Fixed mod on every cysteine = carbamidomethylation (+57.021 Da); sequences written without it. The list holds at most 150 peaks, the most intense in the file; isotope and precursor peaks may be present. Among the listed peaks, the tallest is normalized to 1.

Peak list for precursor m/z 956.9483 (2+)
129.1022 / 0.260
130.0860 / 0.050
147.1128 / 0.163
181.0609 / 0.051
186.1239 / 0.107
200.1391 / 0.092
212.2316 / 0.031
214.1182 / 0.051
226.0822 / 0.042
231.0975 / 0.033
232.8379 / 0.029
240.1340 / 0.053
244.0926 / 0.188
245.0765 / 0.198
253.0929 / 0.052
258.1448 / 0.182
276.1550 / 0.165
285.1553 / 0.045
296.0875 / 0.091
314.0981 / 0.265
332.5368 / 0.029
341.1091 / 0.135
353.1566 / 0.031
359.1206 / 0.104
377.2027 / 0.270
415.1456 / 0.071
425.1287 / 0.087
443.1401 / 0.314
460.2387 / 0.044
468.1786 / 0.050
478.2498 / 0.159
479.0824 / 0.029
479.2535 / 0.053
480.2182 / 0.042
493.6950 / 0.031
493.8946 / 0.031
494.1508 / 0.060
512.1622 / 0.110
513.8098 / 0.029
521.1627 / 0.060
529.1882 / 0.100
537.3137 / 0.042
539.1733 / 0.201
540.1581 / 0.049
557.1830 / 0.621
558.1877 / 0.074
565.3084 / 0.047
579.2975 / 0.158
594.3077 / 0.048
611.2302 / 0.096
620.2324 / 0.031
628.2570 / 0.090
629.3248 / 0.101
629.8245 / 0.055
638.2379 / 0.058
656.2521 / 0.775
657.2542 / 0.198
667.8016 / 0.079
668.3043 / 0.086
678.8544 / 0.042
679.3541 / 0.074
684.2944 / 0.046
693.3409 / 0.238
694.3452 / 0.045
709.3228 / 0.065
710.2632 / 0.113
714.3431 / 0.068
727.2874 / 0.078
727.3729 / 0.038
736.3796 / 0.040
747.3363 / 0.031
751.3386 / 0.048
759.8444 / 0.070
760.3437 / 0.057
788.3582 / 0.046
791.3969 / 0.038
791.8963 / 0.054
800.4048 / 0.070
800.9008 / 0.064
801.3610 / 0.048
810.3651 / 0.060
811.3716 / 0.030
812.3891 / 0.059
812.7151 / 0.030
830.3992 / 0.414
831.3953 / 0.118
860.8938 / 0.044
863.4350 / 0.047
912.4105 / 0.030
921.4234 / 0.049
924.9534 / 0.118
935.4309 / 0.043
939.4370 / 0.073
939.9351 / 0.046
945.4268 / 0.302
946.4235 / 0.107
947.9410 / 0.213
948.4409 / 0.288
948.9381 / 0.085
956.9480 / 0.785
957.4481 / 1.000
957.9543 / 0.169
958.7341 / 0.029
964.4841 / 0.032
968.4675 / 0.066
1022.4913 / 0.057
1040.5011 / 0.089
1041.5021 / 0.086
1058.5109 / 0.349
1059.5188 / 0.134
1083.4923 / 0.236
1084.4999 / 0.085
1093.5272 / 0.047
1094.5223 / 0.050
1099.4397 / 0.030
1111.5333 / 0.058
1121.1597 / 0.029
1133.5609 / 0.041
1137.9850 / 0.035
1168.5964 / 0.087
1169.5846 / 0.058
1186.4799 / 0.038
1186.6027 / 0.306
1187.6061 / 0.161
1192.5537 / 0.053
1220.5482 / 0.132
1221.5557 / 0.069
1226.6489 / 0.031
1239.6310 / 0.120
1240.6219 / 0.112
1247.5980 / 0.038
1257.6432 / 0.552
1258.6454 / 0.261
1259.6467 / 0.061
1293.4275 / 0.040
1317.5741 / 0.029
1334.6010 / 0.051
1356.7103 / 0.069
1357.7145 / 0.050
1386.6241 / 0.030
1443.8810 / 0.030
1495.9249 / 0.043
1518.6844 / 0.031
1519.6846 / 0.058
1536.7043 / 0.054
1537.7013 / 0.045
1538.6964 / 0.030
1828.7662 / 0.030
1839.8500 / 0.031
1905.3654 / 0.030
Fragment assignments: {"147.1128": "y1+", "276.1550": "y2+", "377.2027": "y3+", "478.2498": "y4+", "579.2975": "y5+", "693.3409": "y6+", "830.3992": "y7+", "945.4268": "y8+", "1058.5109": "y9+", "1186.6027": "y10+", "1257.6432": "y11+", "629.3248": "y11++", "1356.7103": "y12+", "678.8544": "y12++", "800.4048": "y14++", "314.0981": "b3+", "443.1401": "b4+", "557.1830": "b5+", "656.2521": "b6+", "727.2874": "b7+", "968.4675": "b9+", "1083.4923": "b10+", "1220.5482": "b11+", "1334.6010": "b12+", "667.8016": "b12++", "1536.7043": "b14+", "129.1022": "y1-H2O+", "130.0860": "y1-NH3+", "258.1448": "y2-H2O+", "460.2387": "y4-H2O+", "812.3891": "y7-H2O+", "1040.5011": "y9-H2O+", "1168.5964": "y10-H2O+", "1169.5846": "y10-NH3+", "1239.6310": "y11-H2O+", "727.3729": "y13-NH3++", "791.3969": "y14-H2O++", "181.0609": "b2-H2O+", "296.0875": "b3-H2O+", "425.1287": "b4-H2O+", "539.1733": "b5-H2O+", "540.1581": "b5-NH3+", "638.2379": "b6-H2O+", "710.2632": "b7-NH3+", "1317.5741": "b12-NH3+", "709.3228": "b13-H2O++", "1518.6844": "b14-H2O+", "759.8444": "b14-H2O++", "810.3651": "b15-H2O++", "415.1456": "a4+", "529.1882": "a5+", "628.2570": "a6+", "1192.5537": "a11+", "947.9410": "p-H2O++", "948.4409": "p-NH3++", "956.9480": "p++", "186.1239": "internal NV-CO", "200.1391": "internal AK", "214.1182": "internal NV", "226.0822": "internal EN-H2O", "231.0975": "internal TE", "244.0926": "internal EN", "245.0765": "internal DE", "253.0929": "internal DH", "285.1553": "internal NVA", "341.1091": "internal DEN-H2O", "353.1566": "internal HNT", "359.1206": "internal DEN", "480.2182": "internal LDHN", "479.2535": "y4+ isotope", "558.1877": "b5+ isotope", "629.8245": "y11++ isotope", "657.2542": "b6+ isotope", "668.3043": "b12++ isotope", "694.3452": "y6+ isotope", "760.3437": "b14-H2O++ isotope", "791.8963": "y14-H2O++ isotope", "800.9008": "y14++ isotope", "831.3953": "y7+ isotope", "946.4235": "y8+ isotope", "948.9381": "p-NH3++ isotope", "957.4481": "p++ isotope", "957.9543": "p++ 2nd isotope", "1041.5021": "y9-H2O+ isotope", "1059.5188": "y9+ isotope", "1084.4999": "b10+ isotope", "1187.6061": "y10+ isotope", "1221.5557": "b11+ isotope", "1258.6454": "y11+ isotope", "1259.6467": "y11+ 2nd isotope", "1357.7145": "y12+ isotope", "1537.7013": "b14+ isotope", "1538.6964": "b14+ 2nd isotope"}
Putative peptide: [Gln->pyro-Glu]-QSDENVAKLDHNTTTEK
Estimated probability: 0.99
Modifications: cyclisation to pyroglutamate on the N-terminus; Formula: C78H125N23O33; Error: +0.5 ppm; Bond coverage: 14 of 16; Protein match: BTB/POZ domain-containing protein 8 (BTBD8, Q5XKL5); Measured neutral mass: 1911.882 Da; Order taken from the database: Q1-D3

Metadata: The analysed material came from Homo sapiens. Sample conditions: clinical group: histologically normal; time: adult; material: frontal cortex; extract: basic reversed-phase peptide fractionation; method: basic reversed-phase fractionation, LTQ Orbitrap Elite; fraction: 04. Digestion was done with trypsin. The peptide ions were fragmented by HCD.